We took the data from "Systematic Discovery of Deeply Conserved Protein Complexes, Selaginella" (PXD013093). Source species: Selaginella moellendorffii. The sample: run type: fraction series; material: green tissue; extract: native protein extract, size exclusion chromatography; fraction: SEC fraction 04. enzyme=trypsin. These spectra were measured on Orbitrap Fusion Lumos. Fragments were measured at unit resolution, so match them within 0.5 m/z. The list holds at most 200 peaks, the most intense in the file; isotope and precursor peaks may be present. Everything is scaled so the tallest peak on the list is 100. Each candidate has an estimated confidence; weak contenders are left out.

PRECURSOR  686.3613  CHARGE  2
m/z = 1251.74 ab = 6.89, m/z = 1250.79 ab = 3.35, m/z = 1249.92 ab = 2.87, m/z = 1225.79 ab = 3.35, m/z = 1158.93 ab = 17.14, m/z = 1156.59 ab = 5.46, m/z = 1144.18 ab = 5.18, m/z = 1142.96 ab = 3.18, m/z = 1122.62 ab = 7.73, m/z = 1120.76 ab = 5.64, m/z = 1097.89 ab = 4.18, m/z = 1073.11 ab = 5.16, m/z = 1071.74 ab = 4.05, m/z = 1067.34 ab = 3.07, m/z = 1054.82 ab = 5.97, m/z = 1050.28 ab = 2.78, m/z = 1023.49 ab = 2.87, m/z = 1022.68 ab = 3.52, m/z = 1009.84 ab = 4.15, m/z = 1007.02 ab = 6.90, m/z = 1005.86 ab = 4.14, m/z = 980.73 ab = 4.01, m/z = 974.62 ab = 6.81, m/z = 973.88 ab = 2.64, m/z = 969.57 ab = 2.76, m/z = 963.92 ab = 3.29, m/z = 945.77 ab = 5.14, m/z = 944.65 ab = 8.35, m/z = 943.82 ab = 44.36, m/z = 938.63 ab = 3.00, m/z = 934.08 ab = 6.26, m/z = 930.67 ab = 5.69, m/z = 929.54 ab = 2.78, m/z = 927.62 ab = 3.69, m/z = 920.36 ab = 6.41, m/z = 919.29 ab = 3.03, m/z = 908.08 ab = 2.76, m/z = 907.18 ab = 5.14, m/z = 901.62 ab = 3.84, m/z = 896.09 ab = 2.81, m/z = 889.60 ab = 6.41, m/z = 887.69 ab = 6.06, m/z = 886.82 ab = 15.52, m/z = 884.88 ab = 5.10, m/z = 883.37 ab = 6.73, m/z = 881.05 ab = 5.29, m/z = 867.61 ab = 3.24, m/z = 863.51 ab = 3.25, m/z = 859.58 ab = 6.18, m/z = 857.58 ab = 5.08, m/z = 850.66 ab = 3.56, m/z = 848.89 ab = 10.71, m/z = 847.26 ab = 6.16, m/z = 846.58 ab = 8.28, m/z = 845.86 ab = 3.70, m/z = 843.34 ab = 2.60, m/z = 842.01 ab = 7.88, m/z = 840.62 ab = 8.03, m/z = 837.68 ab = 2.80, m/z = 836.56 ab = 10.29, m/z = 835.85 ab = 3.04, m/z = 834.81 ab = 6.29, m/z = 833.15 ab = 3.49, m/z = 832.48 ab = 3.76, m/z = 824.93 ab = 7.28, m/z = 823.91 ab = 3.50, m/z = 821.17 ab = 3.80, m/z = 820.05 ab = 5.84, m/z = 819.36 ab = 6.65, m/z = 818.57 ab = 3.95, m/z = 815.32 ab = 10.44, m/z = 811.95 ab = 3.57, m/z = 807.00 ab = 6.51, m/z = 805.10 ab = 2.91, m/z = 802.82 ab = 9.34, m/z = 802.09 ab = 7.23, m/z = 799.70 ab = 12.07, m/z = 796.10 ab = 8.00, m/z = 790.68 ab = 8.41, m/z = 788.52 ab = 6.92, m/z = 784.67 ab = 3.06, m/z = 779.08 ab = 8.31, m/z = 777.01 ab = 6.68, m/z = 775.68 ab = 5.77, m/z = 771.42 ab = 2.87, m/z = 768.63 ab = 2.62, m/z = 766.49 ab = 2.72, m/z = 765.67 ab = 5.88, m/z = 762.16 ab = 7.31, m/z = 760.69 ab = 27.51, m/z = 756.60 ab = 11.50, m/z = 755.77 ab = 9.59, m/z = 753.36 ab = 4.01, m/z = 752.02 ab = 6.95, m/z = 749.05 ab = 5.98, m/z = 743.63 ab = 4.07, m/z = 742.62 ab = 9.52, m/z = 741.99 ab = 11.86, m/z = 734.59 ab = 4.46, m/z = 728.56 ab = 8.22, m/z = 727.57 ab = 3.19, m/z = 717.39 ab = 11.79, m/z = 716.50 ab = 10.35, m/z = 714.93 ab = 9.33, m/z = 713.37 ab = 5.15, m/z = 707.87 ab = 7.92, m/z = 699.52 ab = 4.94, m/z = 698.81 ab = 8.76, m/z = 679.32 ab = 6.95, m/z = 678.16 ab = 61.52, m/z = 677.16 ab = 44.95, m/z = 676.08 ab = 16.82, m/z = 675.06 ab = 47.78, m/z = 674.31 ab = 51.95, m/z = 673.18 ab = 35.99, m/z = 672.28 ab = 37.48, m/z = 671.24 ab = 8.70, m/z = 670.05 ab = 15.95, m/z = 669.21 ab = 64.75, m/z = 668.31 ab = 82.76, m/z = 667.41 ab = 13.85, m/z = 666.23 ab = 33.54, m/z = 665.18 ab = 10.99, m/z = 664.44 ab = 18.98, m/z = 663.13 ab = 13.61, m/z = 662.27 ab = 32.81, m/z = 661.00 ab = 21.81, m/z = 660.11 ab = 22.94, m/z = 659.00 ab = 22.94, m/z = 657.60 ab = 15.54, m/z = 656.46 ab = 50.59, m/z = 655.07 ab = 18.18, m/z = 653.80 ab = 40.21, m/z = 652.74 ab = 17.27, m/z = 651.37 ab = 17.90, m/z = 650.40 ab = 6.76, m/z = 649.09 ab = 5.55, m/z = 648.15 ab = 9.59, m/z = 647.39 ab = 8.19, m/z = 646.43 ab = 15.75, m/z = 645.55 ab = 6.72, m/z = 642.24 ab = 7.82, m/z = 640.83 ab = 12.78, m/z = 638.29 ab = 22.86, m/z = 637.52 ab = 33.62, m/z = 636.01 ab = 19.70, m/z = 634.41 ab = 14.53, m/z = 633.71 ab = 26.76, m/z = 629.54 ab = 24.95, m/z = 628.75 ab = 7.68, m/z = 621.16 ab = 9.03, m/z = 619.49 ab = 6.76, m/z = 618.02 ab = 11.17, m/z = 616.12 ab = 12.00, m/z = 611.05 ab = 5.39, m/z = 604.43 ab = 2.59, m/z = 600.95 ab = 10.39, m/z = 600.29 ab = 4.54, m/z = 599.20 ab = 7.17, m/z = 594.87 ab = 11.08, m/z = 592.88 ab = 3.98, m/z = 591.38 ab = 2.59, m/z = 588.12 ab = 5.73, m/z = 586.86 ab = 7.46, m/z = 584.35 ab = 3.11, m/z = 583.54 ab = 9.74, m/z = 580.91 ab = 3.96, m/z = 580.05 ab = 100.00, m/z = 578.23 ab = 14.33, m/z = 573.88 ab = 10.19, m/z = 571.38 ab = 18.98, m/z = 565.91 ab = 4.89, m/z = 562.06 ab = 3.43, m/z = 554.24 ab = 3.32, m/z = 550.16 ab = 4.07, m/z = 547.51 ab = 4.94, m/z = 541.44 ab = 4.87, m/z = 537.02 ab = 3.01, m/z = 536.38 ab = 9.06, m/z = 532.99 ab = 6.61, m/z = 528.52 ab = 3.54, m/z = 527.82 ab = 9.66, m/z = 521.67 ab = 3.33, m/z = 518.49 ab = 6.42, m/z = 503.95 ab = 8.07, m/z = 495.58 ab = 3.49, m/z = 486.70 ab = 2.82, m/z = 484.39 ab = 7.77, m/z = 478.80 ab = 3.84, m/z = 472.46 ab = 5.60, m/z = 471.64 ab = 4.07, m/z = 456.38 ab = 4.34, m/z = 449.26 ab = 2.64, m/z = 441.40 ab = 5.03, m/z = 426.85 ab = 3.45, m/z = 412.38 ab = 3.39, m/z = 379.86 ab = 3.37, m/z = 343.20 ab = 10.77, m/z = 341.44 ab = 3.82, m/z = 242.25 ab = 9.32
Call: NVSQGMVGQKPAR, very strong, 99%
Modified residues: none
Mass error: -0.6 ppm
Explained intensity: 18%
Bond coverage: 6 of 12
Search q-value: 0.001
Precursor neutral mass: 1370.708 Da
Order not shown by the fragments: G5-V7, G8-K10, P11-R13
Peak labels:
y3	343.20
y10²⁺	536.38
y11²⁺	580.05
y12²⁺	629.54
y6	656.46
y6 iso1	657.60
p-H2O²⁺	677.16
p-NH3²⁺	678.16
b7	716.50
b9-H2O	883.37
y9	943.82
y9 iso1	944.65